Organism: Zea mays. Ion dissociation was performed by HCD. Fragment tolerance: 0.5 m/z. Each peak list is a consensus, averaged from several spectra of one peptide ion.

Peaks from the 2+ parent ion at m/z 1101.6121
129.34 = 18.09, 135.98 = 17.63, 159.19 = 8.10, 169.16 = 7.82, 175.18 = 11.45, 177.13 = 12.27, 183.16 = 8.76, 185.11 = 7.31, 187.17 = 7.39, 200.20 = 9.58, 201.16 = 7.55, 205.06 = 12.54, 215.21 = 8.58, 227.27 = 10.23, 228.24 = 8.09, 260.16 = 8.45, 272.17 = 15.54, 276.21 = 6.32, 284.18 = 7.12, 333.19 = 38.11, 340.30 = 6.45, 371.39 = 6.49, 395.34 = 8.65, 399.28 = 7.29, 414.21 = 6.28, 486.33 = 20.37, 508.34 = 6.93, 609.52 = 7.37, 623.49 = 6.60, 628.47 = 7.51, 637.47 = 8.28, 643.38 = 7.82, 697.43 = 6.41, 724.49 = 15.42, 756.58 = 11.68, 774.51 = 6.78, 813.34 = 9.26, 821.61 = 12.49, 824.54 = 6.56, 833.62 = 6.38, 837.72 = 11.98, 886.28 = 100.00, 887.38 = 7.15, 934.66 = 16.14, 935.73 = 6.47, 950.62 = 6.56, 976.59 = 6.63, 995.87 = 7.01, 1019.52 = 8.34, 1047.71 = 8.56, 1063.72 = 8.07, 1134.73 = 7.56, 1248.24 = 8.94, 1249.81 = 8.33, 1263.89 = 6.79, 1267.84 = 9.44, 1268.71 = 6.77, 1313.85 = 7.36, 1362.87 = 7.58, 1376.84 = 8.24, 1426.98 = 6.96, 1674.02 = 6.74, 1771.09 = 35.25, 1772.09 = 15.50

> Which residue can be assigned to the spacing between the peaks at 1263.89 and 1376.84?
The residue mass of leucine or isoleucine (L/I) is 113.08, which matches the gap of 112.95.

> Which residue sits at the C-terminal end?
Lysine [K].

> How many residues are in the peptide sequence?
20 residues long.

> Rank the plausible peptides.
GFQVPPAELEALLITHPEIK, 0.99

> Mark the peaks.
ion	m/z
a2	177.13
b2-H2O	187.17
b2	205.06
y2	260.16
b3	333.19
y3-H2O	371.39
b4-H2O	414.21
y4	486.33
b6-NH3	609.52
y5	623.49
b7	697.43
y6	724.49
y15 2+ or y7	837.72
y16 2+	886.28
y8	950.62
y9	1063.72
y10	1134.73
y11	1263.89
y12	1376.84
y15	1674.02
y16	1771.09
y16 iso1	1772.09

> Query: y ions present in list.
y2, y4, y5, y6, y8, y9, y10, y11, y12, y15 and y16.

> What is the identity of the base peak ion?
At m/z 886.28 the ion is y16 2+, which denotes the last 16 residues (PPAELEALLITHPEIK), charge 2+.